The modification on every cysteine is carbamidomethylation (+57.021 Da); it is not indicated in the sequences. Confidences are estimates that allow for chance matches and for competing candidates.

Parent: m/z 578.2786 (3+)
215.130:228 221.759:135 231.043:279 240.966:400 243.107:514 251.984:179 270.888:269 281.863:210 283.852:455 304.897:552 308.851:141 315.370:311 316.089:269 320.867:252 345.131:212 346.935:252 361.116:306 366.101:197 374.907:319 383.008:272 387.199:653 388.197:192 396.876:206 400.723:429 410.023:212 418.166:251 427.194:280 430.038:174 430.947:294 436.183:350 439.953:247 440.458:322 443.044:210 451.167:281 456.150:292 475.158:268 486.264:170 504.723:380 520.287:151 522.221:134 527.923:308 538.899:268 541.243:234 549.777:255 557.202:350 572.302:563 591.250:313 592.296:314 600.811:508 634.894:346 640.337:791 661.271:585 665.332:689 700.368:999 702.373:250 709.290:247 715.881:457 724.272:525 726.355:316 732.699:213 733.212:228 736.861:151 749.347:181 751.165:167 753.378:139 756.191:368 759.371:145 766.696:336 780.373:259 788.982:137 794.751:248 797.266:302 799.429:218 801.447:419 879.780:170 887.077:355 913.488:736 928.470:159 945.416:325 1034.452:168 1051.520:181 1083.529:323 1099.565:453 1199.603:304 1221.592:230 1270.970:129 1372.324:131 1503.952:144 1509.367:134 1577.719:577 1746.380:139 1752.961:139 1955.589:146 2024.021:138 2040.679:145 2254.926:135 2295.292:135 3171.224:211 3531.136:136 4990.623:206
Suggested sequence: GVETM[Oxidation]TGQNVGAGKPDR
Match confidence: fairly confident
Could also be: nothing close
Elemental formula: C69H117N23O27S; Precursor mass error: -4.1 ppm; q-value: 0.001; Species: Halobacterium salinarum; Precursor neutral mass: 1731.814 Da
Marked peaks:
y3	387.199
y11^2	549.777
y5	572.302
y7	700.368
y15-17^2	780.373
y8	799.429
y9	913.488
y12	1199.603

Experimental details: The sample is from Halobacterium salinarum NRC-1. Enzyme: trypsin. The mass spectrometer used for acquisition was maXis.